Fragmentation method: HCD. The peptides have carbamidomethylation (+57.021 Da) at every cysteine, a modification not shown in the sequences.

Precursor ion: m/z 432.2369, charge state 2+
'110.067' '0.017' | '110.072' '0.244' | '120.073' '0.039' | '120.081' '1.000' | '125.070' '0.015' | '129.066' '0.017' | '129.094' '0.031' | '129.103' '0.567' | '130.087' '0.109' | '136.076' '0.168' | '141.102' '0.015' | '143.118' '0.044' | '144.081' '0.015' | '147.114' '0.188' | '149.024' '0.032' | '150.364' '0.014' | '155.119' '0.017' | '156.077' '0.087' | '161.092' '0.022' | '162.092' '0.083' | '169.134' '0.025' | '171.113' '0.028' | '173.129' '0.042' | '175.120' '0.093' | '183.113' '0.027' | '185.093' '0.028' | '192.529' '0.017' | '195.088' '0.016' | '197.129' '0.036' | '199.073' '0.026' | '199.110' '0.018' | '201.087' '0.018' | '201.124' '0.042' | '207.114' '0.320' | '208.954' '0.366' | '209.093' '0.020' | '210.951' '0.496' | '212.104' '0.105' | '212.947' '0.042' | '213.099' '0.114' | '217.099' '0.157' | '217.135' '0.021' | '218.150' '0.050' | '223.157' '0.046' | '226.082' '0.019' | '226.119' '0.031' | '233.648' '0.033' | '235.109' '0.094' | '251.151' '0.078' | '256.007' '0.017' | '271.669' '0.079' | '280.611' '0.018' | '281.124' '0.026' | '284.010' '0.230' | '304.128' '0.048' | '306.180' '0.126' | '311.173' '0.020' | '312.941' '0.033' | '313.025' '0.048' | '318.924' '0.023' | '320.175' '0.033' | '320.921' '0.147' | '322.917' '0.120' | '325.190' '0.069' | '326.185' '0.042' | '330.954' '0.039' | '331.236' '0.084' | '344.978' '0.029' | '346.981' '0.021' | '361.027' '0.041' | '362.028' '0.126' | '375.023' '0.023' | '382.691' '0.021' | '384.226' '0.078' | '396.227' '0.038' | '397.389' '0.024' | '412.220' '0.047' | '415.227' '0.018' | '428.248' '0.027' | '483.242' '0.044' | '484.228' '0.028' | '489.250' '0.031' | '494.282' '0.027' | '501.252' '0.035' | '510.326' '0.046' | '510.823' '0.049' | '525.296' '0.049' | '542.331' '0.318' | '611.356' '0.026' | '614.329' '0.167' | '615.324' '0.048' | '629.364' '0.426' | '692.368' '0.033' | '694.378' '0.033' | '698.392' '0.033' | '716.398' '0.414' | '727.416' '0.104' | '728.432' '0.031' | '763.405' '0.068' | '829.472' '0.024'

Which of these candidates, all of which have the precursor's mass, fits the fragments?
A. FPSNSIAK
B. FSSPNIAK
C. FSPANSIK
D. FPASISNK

Answer B: FSSPNIAK.

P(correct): 0.99
Ions assigned:
147.114 y1
218.150 y2
331.236 y3
542.331 y5
271.669 y5^2
629.364 y6
716.398 y7
235.109 b2
129.103 y1-H2O
130.087 y1-NH3
201.124 y2-NH3
428.248 y4-NH3
611.356 y6-H2O
306.180 y6-H2O^2
698.392 y7-H2O
217.099 b2-H2O
304.128 b3-H2O
207.114 a2
185.093 internal SP
212.104 internal PN
325.190 internal PNI
396.227 internal PNIA
412.220 internal SPNI
120.081 imm. F